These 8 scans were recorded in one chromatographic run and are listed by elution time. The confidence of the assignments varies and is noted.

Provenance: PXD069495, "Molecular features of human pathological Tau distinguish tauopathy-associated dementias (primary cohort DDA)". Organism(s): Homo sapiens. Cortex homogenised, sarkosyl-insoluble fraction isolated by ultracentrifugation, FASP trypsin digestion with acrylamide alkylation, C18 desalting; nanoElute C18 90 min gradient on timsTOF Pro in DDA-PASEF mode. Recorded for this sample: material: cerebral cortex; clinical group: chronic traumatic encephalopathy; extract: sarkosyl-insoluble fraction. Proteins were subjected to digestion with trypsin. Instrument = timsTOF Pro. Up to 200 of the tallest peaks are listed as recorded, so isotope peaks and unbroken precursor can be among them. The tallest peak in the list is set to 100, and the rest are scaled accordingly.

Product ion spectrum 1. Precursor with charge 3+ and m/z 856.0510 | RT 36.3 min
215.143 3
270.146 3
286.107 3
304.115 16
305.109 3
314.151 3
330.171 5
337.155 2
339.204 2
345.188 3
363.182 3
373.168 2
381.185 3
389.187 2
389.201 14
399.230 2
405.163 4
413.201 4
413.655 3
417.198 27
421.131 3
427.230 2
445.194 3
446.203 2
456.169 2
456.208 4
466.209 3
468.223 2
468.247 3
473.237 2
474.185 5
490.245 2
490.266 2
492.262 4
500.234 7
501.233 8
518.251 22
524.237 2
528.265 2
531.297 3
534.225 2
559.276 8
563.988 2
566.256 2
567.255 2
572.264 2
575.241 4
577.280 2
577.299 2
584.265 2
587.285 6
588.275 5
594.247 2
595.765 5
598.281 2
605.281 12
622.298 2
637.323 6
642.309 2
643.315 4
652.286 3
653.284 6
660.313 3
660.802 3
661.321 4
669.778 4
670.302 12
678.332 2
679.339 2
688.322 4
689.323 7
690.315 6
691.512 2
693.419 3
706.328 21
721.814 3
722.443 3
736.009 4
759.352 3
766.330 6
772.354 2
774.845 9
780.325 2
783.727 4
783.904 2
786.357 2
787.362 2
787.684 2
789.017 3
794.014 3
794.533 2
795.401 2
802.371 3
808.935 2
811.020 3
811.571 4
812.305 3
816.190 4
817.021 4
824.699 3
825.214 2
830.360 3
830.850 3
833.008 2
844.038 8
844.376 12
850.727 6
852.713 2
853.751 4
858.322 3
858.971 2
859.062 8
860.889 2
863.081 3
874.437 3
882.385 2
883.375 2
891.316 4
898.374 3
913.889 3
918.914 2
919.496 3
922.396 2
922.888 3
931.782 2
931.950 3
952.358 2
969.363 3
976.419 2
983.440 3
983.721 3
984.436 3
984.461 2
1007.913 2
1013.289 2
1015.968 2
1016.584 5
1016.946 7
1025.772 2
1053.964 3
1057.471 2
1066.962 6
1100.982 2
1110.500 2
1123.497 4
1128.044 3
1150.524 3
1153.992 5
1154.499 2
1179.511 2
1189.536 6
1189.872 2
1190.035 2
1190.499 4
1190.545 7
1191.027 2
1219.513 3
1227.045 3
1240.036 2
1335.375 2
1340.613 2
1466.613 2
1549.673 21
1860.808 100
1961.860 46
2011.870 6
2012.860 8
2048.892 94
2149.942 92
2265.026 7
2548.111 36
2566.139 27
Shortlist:
- TSDLTSTPSQPNFNTC(pam)TQC(pam)HNK, probability 0.90
Explained intensity: 51%; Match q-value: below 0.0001; Source protein: Protein bassoon (BSN, Q9UPA5)
Fragment matches: y(4) 572.264; y(9) 1190.499; y(9)++ 595.765; y(12)++ 774.845; y(14)++ 882.385; y(15) 1860.808; y(16) 1961.860; y(17) 2048.892; y(18) 2149.942; y(20)++ 1189.536; b(3) 304.115; b(4) 417.198; b(5) 518.251; b(6) 605.281; b(7) 706.328; y(3)-NH3 381.185; y(12)-NH3++ 766.330; y(13)-NH3++ 830.360; y(15)-NH3++ 922.396; y(18)-NH3++ 1066.962; y(19)-NH3++ 1123.497; b(3)-H2O 286.107; b(5)-H2O 500.234; b(7)-H2O 688.322; a(4) 389.201; a(7) 678.332; precursor 2566.139; y(20)++ M+1 1190.035

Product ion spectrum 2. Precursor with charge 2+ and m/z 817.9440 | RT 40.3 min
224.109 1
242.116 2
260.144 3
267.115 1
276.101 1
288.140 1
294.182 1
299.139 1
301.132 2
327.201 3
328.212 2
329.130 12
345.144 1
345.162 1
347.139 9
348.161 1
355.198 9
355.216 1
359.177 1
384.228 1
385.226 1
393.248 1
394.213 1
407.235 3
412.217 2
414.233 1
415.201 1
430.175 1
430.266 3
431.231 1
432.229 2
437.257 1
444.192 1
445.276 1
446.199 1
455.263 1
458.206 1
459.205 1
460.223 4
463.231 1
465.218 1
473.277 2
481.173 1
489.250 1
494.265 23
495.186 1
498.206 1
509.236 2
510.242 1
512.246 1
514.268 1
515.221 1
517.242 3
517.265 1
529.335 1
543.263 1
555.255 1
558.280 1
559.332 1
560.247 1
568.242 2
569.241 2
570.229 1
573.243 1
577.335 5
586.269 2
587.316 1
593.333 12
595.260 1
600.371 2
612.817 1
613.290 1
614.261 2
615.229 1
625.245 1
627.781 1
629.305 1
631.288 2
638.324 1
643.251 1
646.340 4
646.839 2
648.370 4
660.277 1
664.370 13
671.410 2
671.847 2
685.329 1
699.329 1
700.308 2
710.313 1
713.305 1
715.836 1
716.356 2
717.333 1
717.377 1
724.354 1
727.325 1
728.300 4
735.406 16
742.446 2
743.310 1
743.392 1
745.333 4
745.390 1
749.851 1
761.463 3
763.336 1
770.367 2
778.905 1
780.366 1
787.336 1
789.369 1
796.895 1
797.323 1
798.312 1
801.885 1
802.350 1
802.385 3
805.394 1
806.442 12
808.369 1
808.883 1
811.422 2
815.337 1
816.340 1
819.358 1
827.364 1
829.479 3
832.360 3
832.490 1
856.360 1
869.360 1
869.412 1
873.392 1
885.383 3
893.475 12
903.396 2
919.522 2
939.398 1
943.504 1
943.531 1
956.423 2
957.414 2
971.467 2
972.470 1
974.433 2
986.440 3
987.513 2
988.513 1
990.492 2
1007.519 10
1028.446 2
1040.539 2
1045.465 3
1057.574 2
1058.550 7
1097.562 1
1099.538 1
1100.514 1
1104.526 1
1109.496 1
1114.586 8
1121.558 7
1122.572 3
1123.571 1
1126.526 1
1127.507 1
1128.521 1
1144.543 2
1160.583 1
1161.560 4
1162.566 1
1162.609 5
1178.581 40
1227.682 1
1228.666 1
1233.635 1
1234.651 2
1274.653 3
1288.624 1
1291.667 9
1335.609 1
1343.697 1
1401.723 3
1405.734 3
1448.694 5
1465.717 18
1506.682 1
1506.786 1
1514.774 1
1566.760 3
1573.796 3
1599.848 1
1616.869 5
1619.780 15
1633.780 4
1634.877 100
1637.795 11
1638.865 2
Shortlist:
- KTTAAGGESALAPSVFK, probability 0.90
Explained intensity: 28%; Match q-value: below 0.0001; Source protein: Microtubule-associated protein 2 (MAP2, P11137)
Fragment matches: y(2) 294.182; y(3) 393.248; y(5) 577.335; y(6) 648.370; y(7) 761.463; y(8) 832.490; y(9) 919.522; y(12) 1162.609; y(13) 1233.635; y(15) 1405.734; y(16) 1506.786; b(5) 473.277; b(7) 587.316; b(8) 716.356; b(11) 987.513; b(11)++ 494.265; b(12) 1058.550; y(5)-H2O 559.332; y(16)-NH3++ 745.390; b(4)-H2O 384.228; b(5)-H2O 455.263; b(8)-NH3 699.329; b(12)-H2O 1040.539; b(14)-H2O++ 612.817; a(5) 445.276; precursor 1634.877; b(11) M+1 988.513

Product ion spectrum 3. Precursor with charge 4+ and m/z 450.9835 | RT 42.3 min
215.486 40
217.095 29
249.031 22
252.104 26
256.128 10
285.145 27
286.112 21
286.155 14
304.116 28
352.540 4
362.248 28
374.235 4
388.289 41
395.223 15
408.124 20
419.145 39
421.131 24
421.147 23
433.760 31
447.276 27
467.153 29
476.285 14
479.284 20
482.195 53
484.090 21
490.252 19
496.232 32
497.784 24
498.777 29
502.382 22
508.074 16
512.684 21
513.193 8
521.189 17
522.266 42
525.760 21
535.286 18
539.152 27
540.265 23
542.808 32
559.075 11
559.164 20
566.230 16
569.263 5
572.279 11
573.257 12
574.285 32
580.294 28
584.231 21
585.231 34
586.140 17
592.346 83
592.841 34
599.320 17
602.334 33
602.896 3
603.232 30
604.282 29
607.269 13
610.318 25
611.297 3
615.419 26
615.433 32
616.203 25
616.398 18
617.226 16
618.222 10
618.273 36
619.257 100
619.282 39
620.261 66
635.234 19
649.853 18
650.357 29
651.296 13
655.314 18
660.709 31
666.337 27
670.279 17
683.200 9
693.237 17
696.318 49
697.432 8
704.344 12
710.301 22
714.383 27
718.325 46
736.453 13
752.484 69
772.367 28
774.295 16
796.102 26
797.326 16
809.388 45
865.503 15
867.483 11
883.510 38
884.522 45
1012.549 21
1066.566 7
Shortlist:
- TVSSEDVAEMHNILKK, probability 0.90
Explained intensity: 17%; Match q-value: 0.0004; Source protein: Phosphatidylinositol 5-phosphate 4-kinase type-2 beta (PIP4K2B, P78356)
Fragment matches: y(3) 388.289; y(5) 615.419; y(6) 752.484; y(7) 883.510; y(8) 1012.549; b(6) 619.257; b(7) 718.325; y(8)-H2O++ 497.784; y(9)-NH3 1066.566; b(6) M+1 620.261

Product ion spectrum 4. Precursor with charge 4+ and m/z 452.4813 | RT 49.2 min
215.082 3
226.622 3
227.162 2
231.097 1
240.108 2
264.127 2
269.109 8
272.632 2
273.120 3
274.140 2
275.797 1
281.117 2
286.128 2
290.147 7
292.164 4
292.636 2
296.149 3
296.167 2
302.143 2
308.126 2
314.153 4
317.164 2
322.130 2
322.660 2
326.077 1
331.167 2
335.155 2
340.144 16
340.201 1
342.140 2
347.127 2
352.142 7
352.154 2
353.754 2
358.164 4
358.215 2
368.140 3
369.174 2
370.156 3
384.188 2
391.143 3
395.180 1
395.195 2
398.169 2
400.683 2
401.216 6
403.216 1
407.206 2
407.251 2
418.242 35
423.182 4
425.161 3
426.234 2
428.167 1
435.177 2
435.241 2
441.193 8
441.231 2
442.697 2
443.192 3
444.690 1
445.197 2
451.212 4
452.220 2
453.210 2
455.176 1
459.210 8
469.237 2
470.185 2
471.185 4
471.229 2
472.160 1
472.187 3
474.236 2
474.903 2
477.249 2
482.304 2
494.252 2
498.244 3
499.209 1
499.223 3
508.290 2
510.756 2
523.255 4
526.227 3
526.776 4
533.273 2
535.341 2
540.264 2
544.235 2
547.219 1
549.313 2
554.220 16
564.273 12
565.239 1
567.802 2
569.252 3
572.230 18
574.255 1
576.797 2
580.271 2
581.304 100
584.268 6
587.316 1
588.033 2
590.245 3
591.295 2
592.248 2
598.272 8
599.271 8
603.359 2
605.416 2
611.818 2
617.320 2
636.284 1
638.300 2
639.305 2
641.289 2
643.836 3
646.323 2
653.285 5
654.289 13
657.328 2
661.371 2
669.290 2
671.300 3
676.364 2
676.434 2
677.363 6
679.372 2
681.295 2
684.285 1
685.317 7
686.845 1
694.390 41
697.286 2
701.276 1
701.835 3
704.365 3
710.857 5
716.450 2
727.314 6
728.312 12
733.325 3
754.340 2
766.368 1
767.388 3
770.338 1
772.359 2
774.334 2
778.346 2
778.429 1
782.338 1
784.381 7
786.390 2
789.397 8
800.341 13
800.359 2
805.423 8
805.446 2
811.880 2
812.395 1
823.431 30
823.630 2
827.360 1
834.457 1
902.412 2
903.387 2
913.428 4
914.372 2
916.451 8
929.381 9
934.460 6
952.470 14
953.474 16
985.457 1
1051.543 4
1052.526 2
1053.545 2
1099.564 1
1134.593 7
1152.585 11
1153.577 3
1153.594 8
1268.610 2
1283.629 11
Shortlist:
- AIMAHMTVEEIYKDR, probability 0.99
Explained intensity: 48%; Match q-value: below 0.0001; Source protein: Flotillin-1 (FLOT1, O75955)
Fragment matches: y(2) 290.147; y(3) 418.242; y(4) 581.304; y(5) 694.390; y(6) 823.431; y(7) 952.470; y(8) 1051.543; y(9) 1152.585; y(9)++ 576.797; y(10) 1283.629; y(11)++ 710.857; y(11)+++ 474.236; y(13)++ 811.880; y(2)-NH3 273.120; y(3)-NH3 401.216; y(4)-NH3 564.273; y(5)-NH3 677.363; y(6)-H2O 805.423; y(6)-H2O++ 403.216; y(7)-H2O 934.460; internal HM 269.109; internal YK 292.164; internal MAH 340.144; internal HMT-H2O 352.142; internal VEE 358.164; internal HMT 370.156; internal AHMT 441.193; internal TVEE 459.210; internal MAHM 471.185; internal MAHM M+1 472.187; y(7) M+1 953.474; y(9) M+1 1153.594

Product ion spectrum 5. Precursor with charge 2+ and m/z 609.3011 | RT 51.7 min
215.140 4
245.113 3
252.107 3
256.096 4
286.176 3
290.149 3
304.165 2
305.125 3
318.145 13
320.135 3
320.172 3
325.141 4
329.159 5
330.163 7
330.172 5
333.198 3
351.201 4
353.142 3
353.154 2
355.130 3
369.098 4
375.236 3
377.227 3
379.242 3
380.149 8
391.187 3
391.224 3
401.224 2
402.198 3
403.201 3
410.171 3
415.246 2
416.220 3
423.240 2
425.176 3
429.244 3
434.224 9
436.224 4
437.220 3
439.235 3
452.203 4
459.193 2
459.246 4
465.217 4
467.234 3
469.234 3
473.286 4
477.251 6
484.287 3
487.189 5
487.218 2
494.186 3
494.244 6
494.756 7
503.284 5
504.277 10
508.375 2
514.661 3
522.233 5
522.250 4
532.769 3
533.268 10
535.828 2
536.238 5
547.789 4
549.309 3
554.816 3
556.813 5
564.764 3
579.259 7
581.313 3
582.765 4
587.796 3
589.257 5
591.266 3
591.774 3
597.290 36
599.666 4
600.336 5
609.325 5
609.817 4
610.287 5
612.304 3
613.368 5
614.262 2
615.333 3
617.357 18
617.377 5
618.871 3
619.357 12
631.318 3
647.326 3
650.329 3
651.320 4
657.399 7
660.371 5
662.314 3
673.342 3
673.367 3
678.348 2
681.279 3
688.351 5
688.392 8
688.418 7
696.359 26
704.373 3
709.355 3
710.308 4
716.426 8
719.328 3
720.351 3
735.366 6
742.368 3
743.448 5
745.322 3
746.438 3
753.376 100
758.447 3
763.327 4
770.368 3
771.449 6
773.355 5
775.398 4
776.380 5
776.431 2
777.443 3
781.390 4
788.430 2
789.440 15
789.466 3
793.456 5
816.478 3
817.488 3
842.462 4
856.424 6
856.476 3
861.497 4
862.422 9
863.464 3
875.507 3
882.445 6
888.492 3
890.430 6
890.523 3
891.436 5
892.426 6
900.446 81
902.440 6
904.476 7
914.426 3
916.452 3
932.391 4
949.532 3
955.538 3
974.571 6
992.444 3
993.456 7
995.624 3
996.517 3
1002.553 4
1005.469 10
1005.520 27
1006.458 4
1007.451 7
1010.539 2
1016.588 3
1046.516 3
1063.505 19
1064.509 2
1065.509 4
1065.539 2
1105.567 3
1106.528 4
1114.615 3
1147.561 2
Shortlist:
- (ac)-M(ox)KFGC(pam)LSFR, probability 0.60
Fragment matches: y(5) 696.359; y(6) 753.376; y(7) 900.446; b(2) 318.145; b(3) 465.217; b(4) 522.233; y(5)-H2O 678.348; y(6)-H2O 735.366; y(7)-H2O 882.445; y(8)-H2O 1010.539; a(2) 290.149; a(3) 437.220; a(4) 494.244

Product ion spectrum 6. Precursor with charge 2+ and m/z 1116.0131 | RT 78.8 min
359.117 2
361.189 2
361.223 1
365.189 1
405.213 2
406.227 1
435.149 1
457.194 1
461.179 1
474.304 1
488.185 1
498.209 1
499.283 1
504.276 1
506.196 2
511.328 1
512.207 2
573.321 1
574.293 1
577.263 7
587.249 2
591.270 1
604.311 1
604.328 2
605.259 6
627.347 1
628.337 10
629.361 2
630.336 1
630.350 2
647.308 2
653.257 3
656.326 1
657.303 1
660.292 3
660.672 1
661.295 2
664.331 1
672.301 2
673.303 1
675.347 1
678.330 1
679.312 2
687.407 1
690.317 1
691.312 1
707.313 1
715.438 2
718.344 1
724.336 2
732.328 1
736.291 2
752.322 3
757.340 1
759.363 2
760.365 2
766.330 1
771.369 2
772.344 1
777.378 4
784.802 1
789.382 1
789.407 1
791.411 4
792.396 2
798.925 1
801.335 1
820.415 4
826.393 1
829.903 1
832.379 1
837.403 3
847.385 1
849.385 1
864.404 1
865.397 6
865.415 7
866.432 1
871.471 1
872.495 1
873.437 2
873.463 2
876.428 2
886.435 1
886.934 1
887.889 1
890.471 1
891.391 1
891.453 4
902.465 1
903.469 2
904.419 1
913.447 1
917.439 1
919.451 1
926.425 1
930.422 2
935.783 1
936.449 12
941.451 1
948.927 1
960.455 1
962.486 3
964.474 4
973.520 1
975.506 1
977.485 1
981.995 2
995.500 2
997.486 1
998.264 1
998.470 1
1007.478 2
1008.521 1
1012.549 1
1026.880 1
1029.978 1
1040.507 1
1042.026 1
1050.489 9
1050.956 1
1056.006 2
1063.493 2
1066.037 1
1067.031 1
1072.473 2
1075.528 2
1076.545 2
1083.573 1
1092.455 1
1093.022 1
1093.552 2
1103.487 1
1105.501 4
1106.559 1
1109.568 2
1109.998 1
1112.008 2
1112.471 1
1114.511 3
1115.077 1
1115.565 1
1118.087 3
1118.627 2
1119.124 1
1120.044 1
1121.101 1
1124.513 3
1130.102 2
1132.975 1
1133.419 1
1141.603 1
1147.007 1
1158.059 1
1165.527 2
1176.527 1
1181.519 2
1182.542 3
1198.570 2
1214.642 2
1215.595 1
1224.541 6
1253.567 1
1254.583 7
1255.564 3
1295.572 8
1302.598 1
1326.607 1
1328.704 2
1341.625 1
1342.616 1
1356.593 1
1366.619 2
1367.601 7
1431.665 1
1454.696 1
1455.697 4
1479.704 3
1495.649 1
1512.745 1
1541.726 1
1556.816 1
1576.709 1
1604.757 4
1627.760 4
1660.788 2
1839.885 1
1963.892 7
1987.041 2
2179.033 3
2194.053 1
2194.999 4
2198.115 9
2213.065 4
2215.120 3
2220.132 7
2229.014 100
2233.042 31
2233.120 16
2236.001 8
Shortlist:
- FDDGAVFLAAC(pam)SSGDTDEVLK, probability 0.90
Explained intensity: 14%; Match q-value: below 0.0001; Source protein: Protein phosphatase 1 regulatory subunit 12A (PPP1R12A, O14974)
Fragment matches: y(8) 876.428; y(10) 1050.489; y(11) 1224.541; y(12) 1295.572; y(13) 1366.619; y(14) 1479.704; b(4) 435.149; b(5) 506.196; b(6) 605.259; b(7) 752.322; b(8) 865.415; b(9) 936.449; b(10) 1007.478; b(11) 1181.519; b(5)-H2O 488.185; b(6)-H2O 587.249; b(8)-H2O 847.385; a(6) 577.263

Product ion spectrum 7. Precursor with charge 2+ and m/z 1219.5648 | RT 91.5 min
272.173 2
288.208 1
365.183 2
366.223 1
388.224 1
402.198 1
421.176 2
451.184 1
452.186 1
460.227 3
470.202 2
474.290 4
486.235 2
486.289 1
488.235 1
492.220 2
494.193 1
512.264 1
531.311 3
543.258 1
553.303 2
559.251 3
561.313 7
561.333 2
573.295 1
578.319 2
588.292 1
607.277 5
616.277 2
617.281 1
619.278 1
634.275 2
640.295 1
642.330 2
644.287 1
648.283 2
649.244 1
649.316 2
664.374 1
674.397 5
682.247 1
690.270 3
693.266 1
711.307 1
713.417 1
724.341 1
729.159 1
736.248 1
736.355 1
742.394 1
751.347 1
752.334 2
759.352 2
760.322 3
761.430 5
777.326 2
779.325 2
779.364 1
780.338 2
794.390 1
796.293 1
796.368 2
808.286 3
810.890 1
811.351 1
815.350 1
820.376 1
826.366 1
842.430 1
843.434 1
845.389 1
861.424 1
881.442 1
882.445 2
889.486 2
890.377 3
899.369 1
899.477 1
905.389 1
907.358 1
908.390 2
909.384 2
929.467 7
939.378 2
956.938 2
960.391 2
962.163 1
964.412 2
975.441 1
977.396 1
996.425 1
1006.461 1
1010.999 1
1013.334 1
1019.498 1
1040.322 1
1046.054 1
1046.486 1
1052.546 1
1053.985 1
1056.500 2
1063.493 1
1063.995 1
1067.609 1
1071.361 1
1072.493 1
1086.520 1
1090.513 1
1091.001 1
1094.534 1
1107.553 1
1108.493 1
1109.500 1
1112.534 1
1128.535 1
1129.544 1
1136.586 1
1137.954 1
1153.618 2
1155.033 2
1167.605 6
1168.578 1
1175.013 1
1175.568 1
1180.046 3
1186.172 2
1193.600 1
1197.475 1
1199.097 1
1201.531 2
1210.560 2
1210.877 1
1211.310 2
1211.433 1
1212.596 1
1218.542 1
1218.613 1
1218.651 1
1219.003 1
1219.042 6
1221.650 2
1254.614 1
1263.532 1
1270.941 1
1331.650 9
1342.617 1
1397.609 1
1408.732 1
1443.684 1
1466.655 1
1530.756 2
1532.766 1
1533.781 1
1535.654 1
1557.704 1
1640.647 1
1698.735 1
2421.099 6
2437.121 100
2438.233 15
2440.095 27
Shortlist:
- ELAC(pam)QYESLYDYQSLSWIR, probability 0.90
Explained intensity: 11%; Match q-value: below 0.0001; Source protein: Dedicator of cytokinesis protein 3 (DOCK3, Q8IZD9)
Fragment matches: y(3) 474.290; y(4) 561.313; y(5) 674.397; y(6) 761.430; y(7) 889.486; y(8) 1052.546; y(12) 1530.756; y(18)++ 1155.033; b(5) 616.277; b(6) 779.325; b(7) 908.390; b(9) 1108.493; y(16)-H2O++ 1053.985; b(4)-H2O 470.202; b(7)-H2O 890.377; b(8)-H2O 977.396; a(6) 751.347; precursor-H2O++ 1210.560; b(5) M+1 617.281; b(9) M+1 1109.500

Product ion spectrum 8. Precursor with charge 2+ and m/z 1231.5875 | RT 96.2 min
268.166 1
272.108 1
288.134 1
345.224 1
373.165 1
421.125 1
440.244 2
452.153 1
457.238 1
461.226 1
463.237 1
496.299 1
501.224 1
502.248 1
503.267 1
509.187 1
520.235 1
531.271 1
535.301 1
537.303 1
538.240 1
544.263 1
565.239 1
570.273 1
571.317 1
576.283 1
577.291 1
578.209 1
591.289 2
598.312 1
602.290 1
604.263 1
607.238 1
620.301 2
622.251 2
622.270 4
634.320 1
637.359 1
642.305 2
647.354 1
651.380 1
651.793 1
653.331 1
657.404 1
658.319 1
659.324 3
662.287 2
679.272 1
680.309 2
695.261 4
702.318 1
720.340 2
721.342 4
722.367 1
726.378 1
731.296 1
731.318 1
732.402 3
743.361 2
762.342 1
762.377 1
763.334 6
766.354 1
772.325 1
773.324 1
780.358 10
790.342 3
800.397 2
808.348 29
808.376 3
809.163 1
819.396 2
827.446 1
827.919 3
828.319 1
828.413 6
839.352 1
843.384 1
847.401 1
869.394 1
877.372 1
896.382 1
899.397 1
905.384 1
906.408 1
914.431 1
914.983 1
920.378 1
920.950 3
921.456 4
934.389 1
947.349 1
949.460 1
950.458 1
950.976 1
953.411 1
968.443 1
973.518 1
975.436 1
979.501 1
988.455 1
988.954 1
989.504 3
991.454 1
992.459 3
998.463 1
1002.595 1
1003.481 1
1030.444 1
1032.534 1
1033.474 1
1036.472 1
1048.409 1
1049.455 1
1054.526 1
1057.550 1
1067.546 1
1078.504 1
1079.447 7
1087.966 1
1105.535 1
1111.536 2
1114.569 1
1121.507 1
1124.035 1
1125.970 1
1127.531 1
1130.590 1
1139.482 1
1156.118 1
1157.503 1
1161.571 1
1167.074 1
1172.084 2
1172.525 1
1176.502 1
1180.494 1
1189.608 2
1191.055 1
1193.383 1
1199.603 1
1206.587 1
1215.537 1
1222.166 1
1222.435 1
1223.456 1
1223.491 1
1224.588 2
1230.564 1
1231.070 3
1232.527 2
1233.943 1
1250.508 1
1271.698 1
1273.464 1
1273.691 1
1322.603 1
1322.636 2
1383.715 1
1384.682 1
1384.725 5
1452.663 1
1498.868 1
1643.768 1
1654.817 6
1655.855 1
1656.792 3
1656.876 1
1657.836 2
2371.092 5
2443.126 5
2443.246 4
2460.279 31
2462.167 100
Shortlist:
- IETDYWPC(pam)PPSLAVVETEWR, probability 0.90
Explained intensity: 45%; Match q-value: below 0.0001; Source protein: Dematin (DMTN, Q08495)
Fragment matches: y(4) 591.289; y(6) 819.396; y(8) 989.504; y(10) 1189.608; y(12) 1383.715; y(14) 1654.817; y(14)++ 827.919; y(15)++ 920.950; b(5) 622.270; b(6) 808.348; b(8) 1079.447; b(9) 1176.502; b(14) 1643.768; y(5)-H2O 702.318; b(5)-H2O 604.263; b(6)-H2O 790.342; a(6) 780.358; precursor 2462.167; internal ETDY 509.187; y(15)++ M+1 921.456